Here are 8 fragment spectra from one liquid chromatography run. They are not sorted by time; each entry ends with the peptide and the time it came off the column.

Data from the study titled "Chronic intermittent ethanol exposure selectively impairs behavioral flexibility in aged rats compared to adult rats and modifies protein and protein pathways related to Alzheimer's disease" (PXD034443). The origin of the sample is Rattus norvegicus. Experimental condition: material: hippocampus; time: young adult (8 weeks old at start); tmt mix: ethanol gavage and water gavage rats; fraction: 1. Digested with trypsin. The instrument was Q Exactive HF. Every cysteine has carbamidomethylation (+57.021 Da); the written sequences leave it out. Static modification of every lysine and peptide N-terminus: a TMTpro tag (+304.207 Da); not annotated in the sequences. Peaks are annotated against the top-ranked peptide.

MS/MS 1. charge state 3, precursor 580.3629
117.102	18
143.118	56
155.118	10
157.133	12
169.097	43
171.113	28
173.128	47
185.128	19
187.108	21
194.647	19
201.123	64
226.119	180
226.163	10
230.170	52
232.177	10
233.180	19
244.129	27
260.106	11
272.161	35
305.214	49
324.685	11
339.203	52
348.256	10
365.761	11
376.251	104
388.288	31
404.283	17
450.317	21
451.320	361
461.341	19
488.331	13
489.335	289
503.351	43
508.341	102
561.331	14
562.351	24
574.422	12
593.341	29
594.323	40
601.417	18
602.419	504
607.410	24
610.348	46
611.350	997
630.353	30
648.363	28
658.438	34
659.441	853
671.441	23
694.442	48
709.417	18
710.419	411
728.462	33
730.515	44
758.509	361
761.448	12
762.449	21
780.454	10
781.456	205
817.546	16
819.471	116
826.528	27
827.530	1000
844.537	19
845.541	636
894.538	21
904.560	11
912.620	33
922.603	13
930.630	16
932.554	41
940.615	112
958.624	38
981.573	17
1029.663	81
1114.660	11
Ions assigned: 451.320 is y1, 226.163 is y1++, 508.341 is y2, 607.410 is y3, 694.442 is y4, 404.283 is b1, 503.351 is b2, 602.419 is b3, 762.449 is b4, 819.471 is b5, 932.554 is b6, 1114.660 is b8-H2O, 574.422 is a3, 904.560 is a6, 305.214 is cleaved tag
Top candidate: VVVCGLLSVGK 99%
Eluted at 94.7 min

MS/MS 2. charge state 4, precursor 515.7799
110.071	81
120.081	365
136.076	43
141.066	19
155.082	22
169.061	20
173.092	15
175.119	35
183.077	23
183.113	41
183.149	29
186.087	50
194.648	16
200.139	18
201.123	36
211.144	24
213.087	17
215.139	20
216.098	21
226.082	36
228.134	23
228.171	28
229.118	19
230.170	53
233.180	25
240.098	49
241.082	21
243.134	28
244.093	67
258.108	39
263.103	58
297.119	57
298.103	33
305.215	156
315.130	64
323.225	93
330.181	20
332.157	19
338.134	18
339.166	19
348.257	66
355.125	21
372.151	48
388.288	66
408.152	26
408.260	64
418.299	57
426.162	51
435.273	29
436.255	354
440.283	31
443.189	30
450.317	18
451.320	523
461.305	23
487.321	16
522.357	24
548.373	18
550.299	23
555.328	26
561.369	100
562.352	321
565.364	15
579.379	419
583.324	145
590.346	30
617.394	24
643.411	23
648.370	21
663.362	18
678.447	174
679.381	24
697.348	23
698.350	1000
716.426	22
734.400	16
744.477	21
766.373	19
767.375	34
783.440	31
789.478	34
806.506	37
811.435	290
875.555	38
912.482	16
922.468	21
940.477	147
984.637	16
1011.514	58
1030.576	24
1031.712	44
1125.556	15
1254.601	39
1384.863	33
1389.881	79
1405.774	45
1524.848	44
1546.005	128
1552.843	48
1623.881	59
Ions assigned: 451.320 is y1, 579.379 is y2, 678.447 is y3, 806.506 is y4, 436.255 is b1, 583.324 is b2, 698.350 is b3, 811.435 is b4, 940.477 is b5, 1011.514 is b6, 1125.556 is b7, 1254.601 is b8, 561.369 is y2-H2O, 562.352 is y2-NH3, 789.478 is y4-NH3, 922.468 is b5-H2O, 408.260 is a1, 555.328 is a2, 783.440 is a4, 912.482 is a5, 186.087 is int. AN, 200.139 is int. QV-CO, 201.123 is int. DL-CO, 215.139 is int. LE-CO, 216.098 is int. NE-CO, 226.082 is int. NE-H2O, 228.134 is int. QV, 229.118 is int. DL, 240.098 is int. EQ-H2O, 243.134 is int. LE, 244.093 is int. NE, 258.108 is int. EQ, 263.103 is int. FD, 297.119 is int. EAN-H2O, 315.130 is int. EAN, 372.151 is int. NEQ, 443.189 is int. ANEQ, 120.081 is F immonium, 305.215 is cleaved tag
Top candidate: MFDLEANEQVQK 99%
Eluted at 83.7 min

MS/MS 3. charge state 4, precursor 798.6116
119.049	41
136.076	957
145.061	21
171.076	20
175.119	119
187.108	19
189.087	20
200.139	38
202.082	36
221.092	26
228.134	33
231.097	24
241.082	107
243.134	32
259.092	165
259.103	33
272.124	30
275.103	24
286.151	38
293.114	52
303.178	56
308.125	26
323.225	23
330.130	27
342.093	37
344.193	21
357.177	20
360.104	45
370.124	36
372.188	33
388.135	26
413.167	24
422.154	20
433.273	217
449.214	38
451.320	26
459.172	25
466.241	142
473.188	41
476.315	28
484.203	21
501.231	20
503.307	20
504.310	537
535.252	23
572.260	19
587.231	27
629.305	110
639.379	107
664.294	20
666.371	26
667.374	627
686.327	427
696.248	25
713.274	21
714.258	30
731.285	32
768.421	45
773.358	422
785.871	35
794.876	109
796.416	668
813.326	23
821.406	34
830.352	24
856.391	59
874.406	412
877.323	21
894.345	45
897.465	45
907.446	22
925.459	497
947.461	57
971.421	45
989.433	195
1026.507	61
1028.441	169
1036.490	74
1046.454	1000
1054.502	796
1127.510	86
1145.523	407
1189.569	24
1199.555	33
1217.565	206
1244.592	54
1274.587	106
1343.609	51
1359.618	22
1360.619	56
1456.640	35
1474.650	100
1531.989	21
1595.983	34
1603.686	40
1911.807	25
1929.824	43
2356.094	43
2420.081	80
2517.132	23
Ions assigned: 175.119 is y1, 303.178 is y2, 466.241 is y3, 629.305 is y4, 686.327 is y5, 773.358 is y6, 874.406 is y7, 989.433 is y8, 1046.454 is y9, 1145.523 is y10, 1244.592 is y11, 1359.618 is y12, 1474.650 is y13, 1603.686 is y14, 433.273 is b1, 504.310 is b2, 667.374 is b3, 796.416 is b4, 925.459 is b5, 1054.502 is b6, 1217.565 is b7, 1274.587 is b8, 286.151 is y2-NH3, 449.214 is y3-NH3, 856.391 is y7-H2O, 971.421 is y8-H2O, 1028.441 is y9-H2O, 1127.510 is y10-H2O, 1456.640 is y13-H2O, 907.446 is b5-H2O, 1036.490 is b6-H2O, 1199.555 is b7-H2O, 1343.609 is b9-H2O, 1929.824 is b14-H2O, 476.315 is a2, 639.379 is a3, 768.421 is a4, 897.465 is a5, 1026.507 is a6, 1189.569 is a7, 145.061 is int. GS, 171.076 is int. TS-H2O, 189.087 is int. TS, 200.139 is int. NL-CO, 202.082 is int. SN, 221.092 is int. YG, 228.134 is int. NL, 231.097 is int. EE-CO, 241.082 is int. EE-H2O, 243.134 is int. LE, 259.092 is int. EE, 259.103 is int. GSN, 272.124 is int. VGD, 275.103 is int. YE-H2O, 293.114 is int. YE, 308.125 is int. YGS, 330.130 is int. DDV, 342.093 is int. EDD-H2O, 357.177 is int. NLE, 360.104 is int. EDD, 370.124 is int. EEE-H2O, 372.188 is int. GSNL, 388.135 is int. EEE, 422.154 is int. YEE, 459.172 is int. EDDV, 473.188 is int. LEDD, 136.076 is Y immonium
Top candidate: QAYEEEYGSNLEDDVVGDTSGYYQR 99%
Eluted at 85.2 min

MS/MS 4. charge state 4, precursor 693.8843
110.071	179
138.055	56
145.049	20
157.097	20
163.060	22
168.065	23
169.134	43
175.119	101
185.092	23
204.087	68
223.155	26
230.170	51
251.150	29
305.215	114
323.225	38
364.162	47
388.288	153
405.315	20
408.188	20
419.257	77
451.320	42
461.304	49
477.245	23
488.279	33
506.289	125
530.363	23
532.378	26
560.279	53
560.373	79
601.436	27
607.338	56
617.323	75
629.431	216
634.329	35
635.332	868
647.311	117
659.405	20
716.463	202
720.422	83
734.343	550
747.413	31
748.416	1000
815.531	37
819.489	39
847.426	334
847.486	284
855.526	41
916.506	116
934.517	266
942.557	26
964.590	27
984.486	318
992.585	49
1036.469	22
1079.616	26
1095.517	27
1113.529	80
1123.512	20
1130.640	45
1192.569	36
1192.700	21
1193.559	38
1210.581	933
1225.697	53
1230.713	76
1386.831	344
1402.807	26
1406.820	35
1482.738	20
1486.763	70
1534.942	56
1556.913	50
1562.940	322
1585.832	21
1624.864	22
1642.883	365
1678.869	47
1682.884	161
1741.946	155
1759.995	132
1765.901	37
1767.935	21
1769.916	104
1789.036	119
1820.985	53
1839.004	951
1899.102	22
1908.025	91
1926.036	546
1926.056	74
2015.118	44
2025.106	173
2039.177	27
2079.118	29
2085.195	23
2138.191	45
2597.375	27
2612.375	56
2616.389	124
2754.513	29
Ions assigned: 175.119 is y1, 560.279 is y5, 647.311 is y6, 734.343 is y7, 847.426 is y8, 984.486 is y9, 1113.529 is y10, 1210.581 is y11, 1642.883 is y12, 1741.946 is y13, 1839.004 is y14, 1926.036 is y15, 2025.106 is y16, 2138.191 is y17, 419.257 is b1, 506.289 is b2, 635.332 is b3, 748.416 is b4, 847.486 is b5, 934.517 is b6, 1130.640 is b8, 1562.940 is b9, 1789.036 is b11, 2039.177 is b13, 1095.517 is y10-H2O, 1192.569 is y11-H2O, 1193.559 is y11-NH3, 1624.864 is y12-H2O, 1820.985 is y14-H2O, 1908.025 is y15-H2O, 488.279 is b2-H2O, 617.323 is b3-H2O, 916.506 is b6-H2O, 607.338 is a3, 720.422 is a4, 819.489 is a5, 1534.942 is a9, 157.097 is int. SP-CO, 185.092 is int. SP, 223.155 is int. HL-CO, 251.150 is int. HL, 364.162 is int. PEH, 477.245 is int. PEHL, 530.363 is int. KP, 532.378 is int. VK, 629.431 is int. PVK, 659.405 is int. KPE, 716.463 is int. SPVK, 855.526 is int. PVKPE, 992.585 is int. PVKPEH, 110.071 is H immonium, 305.215 is cleaved tag
Top candidate: NSELVSPVKPEHLSSGQAER 99%
Eluted at 51.3 min

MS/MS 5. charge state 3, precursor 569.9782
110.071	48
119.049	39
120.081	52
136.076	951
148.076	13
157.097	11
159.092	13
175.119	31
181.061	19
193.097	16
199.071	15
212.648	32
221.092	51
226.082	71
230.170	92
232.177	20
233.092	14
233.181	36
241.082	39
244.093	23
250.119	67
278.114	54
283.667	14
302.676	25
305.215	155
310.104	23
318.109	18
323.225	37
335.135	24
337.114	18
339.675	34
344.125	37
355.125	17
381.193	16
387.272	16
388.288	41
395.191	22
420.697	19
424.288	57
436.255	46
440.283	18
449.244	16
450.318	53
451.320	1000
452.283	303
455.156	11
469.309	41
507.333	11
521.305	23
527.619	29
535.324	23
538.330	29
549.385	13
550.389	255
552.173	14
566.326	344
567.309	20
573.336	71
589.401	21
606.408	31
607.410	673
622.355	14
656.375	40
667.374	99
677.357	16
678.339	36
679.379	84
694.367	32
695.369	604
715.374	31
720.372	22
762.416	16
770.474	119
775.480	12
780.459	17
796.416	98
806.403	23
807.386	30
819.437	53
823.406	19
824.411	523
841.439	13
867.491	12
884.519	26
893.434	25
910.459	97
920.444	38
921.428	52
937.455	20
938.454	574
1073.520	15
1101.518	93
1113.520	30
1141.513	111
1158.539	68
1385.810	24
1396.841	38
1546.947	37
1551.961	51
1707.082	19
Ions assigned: 451.320 is y1, 550.389 is y2, 607.410 is y3, 770.474 is y4, 884.519 is y5, 452.283 is b1, 566.326 is b2, 695.369 is b3, 824.411 is b4, 938.454 is b5, 1101.518 is b6, 1158.539 is b7, 589.401 is y3-H2O, 867.491 is y5-NH3, 677.357 is b3-H2O, 678.339 is b3-NH3, 806.403 is b4-H2O, 807.386 is b4-NH3, 920.444 is b5-H2O, 921.428 is b5-NH3, 1141.513 is b7-NH3, 424.288 is a1, 538.330 is a2, 667.374 is a3, 796.416 is a4, 910.459 is a5, 1073.520 is a6, 157.097 is int. GV, 193.097 is int. YG-CO, 221.092 is int. YG, 226.082 is int. NE-H2O, 244.093 is int. NE, 250.119 is int. NY-CO, 278.114 is int. NY, 335.135 is int. NYG, 120.081 is F immonium, 136.076 is Y immonium, 305.215 is cleaved tag
Top candidate: FNEENYGVK 99%
Eluted at 64.4 min

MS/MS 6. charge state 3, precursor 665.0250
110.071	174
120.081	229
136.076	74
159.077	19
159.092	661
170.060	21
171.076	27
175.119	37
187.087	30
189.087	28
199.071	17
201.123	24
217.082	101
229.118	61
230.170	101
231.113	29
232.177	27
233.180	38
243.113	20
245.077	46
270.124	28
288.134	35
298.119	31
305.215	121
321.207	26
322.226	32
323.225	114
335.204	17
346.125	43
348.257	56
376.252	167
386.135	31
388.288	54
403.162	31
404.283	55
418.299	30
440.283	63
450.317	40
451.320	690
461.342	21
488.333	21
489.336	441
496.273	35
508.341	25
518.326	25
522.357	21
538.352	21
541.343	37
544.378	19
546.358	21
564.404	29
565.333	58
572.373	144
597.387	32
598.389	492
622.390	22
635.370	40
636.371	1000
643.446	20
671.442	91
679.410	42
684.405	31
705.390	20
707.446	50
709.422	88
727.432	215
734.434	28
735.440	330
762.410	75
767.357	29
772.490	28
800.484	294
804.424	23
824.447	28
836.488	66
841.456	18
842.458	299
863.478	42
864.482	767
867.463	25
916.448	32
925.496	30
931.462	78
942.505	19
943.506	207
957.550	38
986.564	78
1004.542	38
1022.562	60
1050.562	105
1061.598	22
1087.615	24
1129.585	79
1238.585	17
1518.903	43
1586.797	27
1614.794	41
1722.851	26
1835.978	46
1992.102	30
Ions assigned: 451.320 is y1, 598.389 is y2, 727.432 is y3, 842.458 is y4, 943.506 is y5, 1129.585 is y6, 376.252 is b1, 489.336 is b2, 636.371 is b3, 735.440 is b4, 864.482 is b5, 1050.562 is b6, 709.422 is y3-H2O, 824.447 is y4-H2O, 925.496 is y5-H2O, 572.373 is b3-CH4SO, 671.442 is b4-CH4SO, 800.484 is b5-CH4SO, 986.564 is b6-CH4SO, 1087.615 is b7-CH4SO, 348.257 is a1, 461.342 is a2, 707.446 is a4, 836.488 is a5, 1022.562 is a6, 189.087 is int. TD-CO, 199.071 is int. TD-H2O, 201.123 is int. VE-CO, 217.082 is int. TD, 229.118 is int. VE, 245.077 is int. DE, 270.124 is int. WT-H2O, 288.134 is int. WT, 346.125 is int. TDE, 403.162 is int. WTD, 120.081 is F immonium, 159.092 is W immonium, 305.215 is cleaved tag
Top candidate: ALM(+15.99)VEWTDEFK 99%
Eluted at 94.3 min

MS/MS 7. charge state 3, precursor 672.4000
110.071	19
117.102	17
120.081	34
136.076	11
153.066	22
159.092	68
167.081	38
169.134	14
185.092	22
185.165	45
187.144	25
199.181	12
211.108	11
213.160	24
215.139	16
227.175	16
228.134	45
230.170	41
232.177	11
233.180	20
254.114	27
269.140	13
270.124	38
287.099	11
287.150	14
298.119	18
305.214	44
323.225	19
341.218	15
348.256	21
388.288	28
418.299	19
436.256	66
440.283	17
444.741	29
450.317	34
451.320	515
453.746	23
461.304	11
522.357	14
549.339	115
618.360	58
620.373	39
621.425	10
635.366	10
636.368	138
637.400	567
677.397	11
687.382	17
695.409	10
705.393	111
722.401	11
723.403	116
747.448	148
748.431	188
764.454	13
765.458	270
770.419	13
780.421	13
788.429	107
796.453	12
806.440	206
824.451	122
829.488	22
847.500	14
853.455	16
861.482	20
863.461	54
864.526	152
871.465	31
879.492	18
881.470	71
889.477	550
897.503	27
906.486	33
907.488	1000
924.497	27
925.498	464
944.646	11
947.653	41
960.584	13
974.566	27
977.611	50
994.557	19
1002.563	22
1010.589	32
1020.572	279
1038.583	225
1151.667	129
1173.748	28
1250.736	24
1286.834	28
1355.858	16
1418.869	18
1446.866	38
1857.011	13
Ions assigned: 451.320 is y1, 637.400 is y2, 765.458 is y3, 864.526 is y4, 977.611 is y5, 436.256 is b1, 549.339 is b2, 636.368 is b3, 723.403 is b4, 824.451 is b5, 925.498 is b6, 1038.583 is b7, 1151.667 is b8, 1250.736 is b9, 620.373 is y2-NH3, 747.448 is y3-H2O, 748.431 is y3-NH3, 847.500 is y4-NH3, 960.584 is y5-NH3, 618.360 is b3-H2O, 705.393 is b4-H2O, 806.440 is b5-H2O, 907.488 is b6-H2O, 1020.572 is b7-H2O, 695.409 is a4, 796.453 is a5, 897.503 is a6, 1010.589 is a7, 185.165 is int. LV-CO, 187.144 is int. TI-CO, 199.181 is int. IL-CO, 213.160 is int. LV, 215.139 is int. TI, 227.175 is int. IL, 228.134 is int. VQ, 341.218 is int. LVQ, 159.092 is W immonium, 305.214 is cleaved tag
Top candidate: MLSSTTILVQWK 99%
Eluted at 100.7 min

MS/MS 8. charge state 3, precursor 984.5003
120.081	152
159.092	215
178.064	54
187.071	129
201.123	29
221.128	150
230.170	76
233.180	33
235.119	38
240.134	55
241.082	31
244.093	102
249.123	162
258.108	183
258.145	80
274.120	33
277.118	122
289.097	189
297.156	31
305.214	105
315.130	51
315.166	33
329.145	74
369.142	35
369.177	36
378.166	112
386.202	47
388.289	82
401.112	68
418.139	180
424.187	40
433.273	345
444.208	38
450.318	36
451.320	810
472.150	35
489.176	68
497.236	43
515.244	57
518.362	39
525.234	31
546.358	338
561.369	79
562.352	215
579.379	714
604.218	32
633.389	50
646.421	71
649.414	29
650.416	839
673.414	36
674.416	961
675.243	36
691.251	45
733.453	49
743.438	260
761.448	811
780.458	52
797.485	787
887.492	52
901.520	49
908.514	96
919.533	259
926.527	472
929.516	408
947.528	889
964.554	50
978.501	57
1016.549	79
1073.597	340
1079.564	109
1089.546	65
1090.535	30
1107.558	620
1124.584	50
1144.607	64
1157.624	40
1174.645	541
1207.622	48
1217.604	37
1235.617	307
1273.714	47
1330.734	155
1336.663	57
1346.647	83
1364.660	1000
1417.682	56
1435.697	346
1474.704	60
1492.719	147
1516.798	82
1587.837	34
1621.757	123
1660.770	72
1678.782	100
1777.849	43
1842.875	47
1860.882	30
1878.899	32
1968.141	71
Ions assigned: 451.320 is y1, 579.379 is y2, 650.416 is y3, 797.485 is y4, 926.527 is y5, 1073.597 is y6, 1174.645 is y7, 1273.714 is y8, 1330.734 is y9, 1516.798 is y11, 1587.837 is y12, 433.273 is b1, 546.358 is b2, 674.416 is b3, 761.448 is b4, 947.528 is b5, 1107.558 is b6, 1235.617 is b7, 1364.660 is b8, 1435.697 is b9, 1492.719 is b10, 1621.757 is b11, 1678.782 is b12, 1777.849 is b13, 1878.899 is b14, 561.369 is y2-H2O, 562.352 is y2-NH3, 633.389 is y3-NH3, 780.458 is y4-NH3, 908.514 is y5-H2O, 1157.624 is y7-NH3, 743.438 is b4-H2O, 929.516 is b5-H2O, 1089.546 is b6-H2O, 1090.535 is b6-NH3, 1217.604 is b7-H2O, 1346.647 is b8-H2O, 1417.682 is b9-H2O, 1474.704 is b10-H2O, 1660.770 is b12-H2O, 1860.882 is b14-H2O, 518.362 is a2, 646.421 is a3, 733.453 is a4, 919.533 is a5, 1079.564 is a6, 1207.622 is a7, 1336.663 is a8, 978.501 is p-H2O+++, 187.071 is int. GE, 201.123 is int. VT, 221.128 is int. TF-CO, 240.134 is int. GVT-H2O, 244.093 is int. GEG, 249.123 is int. TF, 258.108 is int. QE, 258.145 is int. GVT, 274.120 is int. SW, 277.118 is int. FE, 289.097 is int. CQ, 315.130 is int. AGEG, 329.145 is int. QEA, 378.166 is int. TFE, 418.139 is int. CQE, 424.187 is int. FEF, 489.176 is int. CQEA, 525.234 is int. TFEF, 604.218 is int. WCQE, 120.081 is F immonium, 159.092 is W immonium, 305.214 is cleaved tag
Top candidate: QLQSWCQEAGEGVTFEFAQK 99%
Eluted at 95.7 min